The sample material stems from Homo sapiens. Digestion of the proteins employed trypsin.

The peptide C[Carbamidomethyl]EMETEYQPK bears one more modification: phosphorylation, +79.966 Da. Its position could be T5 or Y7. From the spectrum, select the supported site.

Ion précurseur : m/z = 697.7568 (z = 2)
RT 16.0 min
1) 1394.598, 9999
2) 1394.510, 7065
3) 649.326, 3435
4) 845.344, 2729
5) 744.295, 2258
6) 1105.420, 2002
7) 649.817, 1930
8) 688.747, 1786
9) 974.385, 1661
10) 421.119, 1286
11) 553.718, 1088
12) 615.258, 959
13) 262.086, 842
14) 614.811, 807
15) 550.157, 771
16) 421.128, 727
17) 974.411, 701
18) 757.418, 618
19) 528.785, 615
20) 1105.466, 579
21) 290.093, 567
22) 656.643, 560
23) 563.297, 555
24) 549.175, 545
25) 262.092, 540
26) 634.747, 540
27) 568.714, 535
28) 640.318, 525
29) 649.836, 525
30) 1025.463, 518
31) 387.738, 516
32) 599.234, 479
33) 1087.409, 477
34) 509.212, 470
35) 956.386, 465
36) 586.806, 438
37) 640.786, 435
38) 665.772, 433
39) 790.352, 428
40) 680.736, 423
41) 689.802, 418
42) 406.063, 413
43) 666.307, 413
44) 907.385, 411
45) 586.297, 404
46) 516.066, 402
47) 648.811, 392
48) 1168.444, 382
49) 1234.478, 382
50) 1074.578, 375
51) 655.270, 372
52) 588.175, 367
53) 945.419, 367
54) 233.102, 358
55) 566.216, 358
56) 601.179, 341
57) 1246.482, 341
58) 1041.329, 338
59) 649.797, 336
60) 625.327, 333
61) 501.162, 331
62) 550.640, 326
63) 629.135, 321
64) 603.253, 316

Ion(s) y(4) at 615.258 and y(5) at 744.295: match for Y7, no match for T5. The residue carrying it is Y7: C[Carbamidomethyl]EMETEY[Phospho]QPK.

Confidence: high
Annotated peaks:
615.258,y(4)
744.295,y(5)
845.344,y(6)
974.385,y(7)
1105.420,y(8)
1234.478,y(9)
421.119,b(3)
550.157,b(4)
956.386,y(7)-H2O
1087.409,y(8)-H2O
262.086,a(2)
688.747,precursor-H2O++